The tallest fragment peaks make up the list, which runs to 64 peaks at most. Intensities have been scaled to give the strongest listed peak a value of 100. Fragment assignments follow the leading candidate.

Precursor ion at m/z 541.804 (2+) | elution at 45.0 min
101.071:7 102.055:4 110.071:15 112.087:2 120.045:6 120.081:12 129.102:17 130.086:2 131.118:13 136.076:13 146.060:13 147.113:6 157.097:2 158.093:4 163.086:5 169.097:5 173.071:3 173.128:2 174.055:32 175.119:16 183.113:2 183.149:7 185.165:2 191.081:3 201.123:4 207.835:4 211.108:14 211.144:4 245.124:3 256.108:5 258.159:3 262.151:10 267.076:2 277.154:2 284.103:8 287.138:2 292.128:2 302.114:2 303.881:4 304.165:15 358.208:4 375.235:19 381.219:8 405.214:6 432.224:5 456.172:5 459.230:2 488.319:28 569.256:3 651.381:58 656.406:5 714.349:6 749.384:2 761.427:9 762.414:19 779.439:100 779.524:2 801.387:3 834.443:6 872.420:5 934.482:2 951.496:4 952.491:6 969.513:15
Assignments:
101.071	Imm-Q
112.087	Imm-R-NH3
136.076	Imm-Y
158.093	y1-NH3+
173.128	LS-CO internal
175.119	y1+
183.113	LS-H2O internal
201.123	LS internal
245.124	y2-NH3+
262.151	y2+
277.154	YL internal
292.128	QY internal
304.165	b2+
358.208	y3-NH3+
375.235	y3+
381.219	y6-H2O++
405.214	QYL internal
432.224	b3+
488.319	y4+
651.381	y5+
761.427	y6-H2O+
762.414	y6-NH3+
779.439	y6+
951.496	y7-H2O+
952.491	y7-NH3+
969.513	y7+
Proposed sequence: LW(kyn)QYLLSR
Certainty: 0.90
Mods: oxidation to kynurenine on W2
Chemical formula: C51H79N13O13
Monoisotopic mass: 1081.5920 Da
Explained intensity: 60%
Cleavages seen: 7 of 7
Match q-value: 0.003
Protein match: Catechol O-methyltransferase domain-containing protein 1 (COMTD1, Q86VU5)
Position in protein: 54-61
Protein's organism: Homo sapiens

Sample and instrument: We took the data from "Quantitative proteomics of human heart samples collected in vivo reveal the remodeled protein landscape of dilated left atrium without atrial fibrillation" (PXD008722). The material is from Homo sapiens. Sample conditions: material: right atrium biopsy; clinical group: mitral valve regurgitation; fraction: 7. The digestion used trypsin. Instrument used: Q Exactive. Fragmentation used: HCD.